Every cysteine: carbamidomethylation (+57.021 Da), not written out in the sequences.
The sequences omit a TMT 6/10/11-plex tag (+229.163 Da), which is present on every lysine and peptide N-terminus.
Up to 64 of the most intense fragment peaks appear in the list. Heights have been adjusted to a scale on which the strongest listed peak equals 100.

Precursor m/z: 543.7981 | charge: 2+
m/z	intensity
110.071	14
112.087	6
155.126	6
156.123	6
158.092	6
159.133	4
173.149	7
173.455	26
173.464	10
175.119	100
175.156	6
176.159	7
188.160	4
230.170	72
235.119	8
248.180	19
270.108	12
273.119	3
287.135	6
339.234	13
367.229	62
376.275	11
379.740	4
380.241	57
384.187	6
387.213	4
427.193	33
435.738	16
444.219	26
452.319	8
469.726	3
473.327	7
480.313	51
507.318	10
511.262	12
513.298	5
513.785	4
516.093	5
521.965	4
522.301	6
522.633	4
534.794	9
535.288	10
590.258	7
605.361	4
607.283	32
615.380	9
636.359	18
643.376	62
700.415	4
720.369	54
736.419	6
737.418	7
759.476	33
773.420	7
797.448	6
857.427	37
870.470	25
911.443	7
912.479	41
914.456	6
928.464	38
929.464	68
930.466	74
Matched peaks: 110.071 (immonium H), 112.087 (immonium R-NH3), 158.092 (y1-NH3), 175.119 (y1), 230.170 (tag ion), 270.108 (internal PGD), 273.119 (y2-NH3), 339.234 (a1), 367.229 (b1), 427.193 (y4-NH3), 444.219 (y4), 452.319 (a2), 480.313 (b2), 534.794 (parent-H2O++), 535.288 (parent-NH3++), 590.258 (y5-NH3), 607.283 (y5), 615.380 (a3), 643.376 (b3), 720.369 (y6), 797.448 (b5), 912.479 (b6)
Peptide call: HIYPGDR
Confidence in the match: strong, 95%
Modified residues: only the fixed ones; Molecular formula: C46[13C]4H76N13[15N]O13; Monoisotopic mass: 1085.5821 Da; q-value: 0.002; Species: Homo sapiens; Order taken from the database: P4-G5
Likely also present: KGDPHEMK/3 at m/z 543.65, with 376.275 (y1), 507.318 (y2), 636.359 (y3), 759.476 (b3), 773.420 (y4), 870.470 (y5)

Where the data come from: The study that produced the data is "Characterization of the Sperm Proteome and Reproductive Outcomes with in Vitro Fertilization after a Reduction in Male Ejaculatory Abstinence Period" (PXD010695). Source organism: Homo sapiens. Sample conditions: material: sperm from semen; clinical group: normal. Enzyme used for proteolysis: trypsin. Spectra were acquired by HCD fragmentation; the instrument was Orbitrap Fusion.